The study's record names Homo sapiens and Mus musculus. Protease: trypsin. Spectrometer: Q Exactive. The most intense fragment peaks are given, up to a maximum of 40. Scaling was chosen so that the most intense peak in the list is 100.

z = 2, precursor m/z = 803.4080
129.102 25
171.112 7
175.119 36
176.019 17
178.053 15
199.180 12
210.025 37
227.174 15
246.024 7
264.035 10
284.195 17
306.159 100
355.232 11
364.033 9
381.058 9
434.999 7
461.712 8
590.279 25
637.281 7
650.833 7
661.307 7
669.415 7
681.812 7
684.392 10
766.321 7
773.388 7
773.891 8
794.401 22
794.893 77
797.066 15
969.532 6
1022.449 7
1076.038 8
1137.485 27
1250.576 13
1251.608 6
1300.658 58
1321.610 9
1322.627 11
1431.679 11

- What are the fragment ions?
  175.119 (y1) | 306.159 (y2) | 637.281 (y5) | 766.321 (y6) | 461.712 (y7 2+) | 590.279 (y9 2+) | 227.174 (b2) | 684.392 (b6) | 969.532 (b8) | 1300.658 (b11) | 650.833 (b11 2+) | 1431.679 (b12) | 681.812 (y11-NH3 2+) | 199.180 (a2) | 794.401 (precursor-H2O 2+) | 794.893 (precursor-NH3 2+)

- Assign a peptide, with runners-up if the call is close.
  {"LLAEKEREMAEMR": "secure"}

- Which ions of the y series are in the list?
  y1, y2, y5, y6, y7 and y9.